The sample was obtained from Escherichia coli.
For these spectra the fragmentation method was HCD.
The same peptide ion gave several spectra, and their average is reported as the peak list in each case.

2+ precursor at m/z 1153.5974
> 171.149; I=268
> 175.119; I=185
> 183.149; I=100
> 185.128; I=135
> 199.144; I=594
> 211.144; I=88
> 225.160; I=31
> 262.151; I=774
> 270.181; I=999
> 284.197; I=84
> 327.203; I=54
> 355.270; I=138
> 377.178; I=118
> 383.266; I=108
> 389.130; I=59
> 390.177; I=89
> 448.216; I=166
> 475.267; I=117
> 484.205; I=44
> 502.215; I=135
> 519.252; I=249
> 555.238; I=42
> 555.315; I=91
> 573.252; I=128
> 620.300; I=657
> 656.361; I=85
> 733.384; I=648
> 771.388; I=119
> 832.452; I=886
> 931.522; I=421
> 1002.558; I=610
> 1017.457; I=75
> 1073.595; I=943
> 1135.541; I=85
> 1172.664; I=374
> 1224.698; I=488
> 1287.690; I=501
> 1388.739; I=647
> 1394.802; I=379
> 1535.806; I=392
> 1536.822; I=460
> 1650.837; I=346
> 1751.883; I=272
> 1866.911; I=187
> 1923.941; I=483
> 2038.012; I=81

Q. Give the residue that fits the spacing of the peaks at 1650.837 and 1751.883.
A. That is a gap of 101.046, so it matches threonine (T) (residue mass 101.048).

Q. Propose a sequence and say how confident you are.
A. VVALGDTDFTDVAAVVITAADSR
Match confidence: 99%

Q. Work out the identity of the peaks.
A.
y1 175.119
y2 262.151
y3 377.178
y4 448.216
y5 519.252
y6 620.300
y7 733.384
y8 832.452
y9 931.522
y10 1002.558
y11 1073.595
y12 1172.664
y13 1287.690
y14 1388.739
y15 1535.806
y16 1650.837
y17 1751.883
y18 1866.911
y19 1923.941
b2 199.144
b3 270.181
b4 383.266
b6 555.315
b7 656.361
b8 771.388
a2 171.149
a4 355.270
AL internal 185.128
VAL internal 284.197
GDTD internal 389.130
y15 isotope 1536.822

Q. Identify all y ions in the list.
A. y1, y2, y3, y4, y5, y6, y7, y8, y9, y10, y11, y12, y13, y14, y15, y16, y17, y18 and y19.

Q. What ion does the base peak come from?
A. That's b3 at m/z 270.181, in other words the first 3 residues (VVA), charge 1+.

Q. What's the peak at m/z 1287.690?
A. m/z 1287.690, ion y13, the last 13 residues (DVAAVVITAADSR), charge 1+.

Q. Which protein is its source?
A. Constitutive ornithine decarboxylase (speC, P21169), residues 22 to 44.